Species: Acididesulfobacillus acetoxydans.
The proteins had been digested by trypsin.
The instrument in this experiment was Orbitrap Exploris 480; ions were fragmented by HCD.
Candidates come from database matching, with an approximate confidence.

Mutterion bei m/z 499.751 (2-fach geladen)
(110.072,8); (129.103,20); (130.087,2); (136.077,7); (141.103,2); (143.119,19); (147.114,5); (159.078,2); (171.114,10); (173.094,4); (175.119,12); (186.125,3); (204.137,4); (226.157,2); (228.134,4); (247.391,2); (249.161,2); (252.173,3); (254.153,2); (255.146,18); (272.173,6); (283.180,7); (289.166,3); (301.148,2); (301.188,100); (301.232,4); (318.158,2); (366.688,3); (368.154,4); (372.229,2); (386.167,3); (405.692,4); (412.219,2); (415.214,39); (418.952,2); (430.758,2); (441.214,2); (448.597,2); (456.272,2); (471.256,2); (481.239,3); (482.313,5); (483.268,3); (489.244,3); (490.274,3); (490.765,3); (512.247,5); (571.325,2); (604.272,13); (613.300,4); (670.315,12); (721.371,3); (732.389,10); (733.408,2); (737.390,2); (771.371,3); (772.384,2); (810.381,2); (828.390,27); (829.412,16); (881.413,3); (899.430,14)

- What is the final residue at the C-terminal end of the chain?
  R, that is, arginine.

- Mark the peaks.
  175.119,y1 +R
512.247,y4 +YSS
613.300,y5 +T
670.315,y6 +G
771.371,y7 +T
828.390,y8 +G
899.430,y9 +A
171.114,b2 +VA
228.134,b3 +G
810.381,y8-H2O
405.692,y8-H2O^2
881.413,y9-H2O
441.214,y9-H2O^2
143.119,a2
136.077,immonium Y

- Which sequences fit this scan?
  VAGTGTYSSR
Estimated confidence: 0.99
Other contenders: -

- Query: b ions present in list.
  b2 and b3.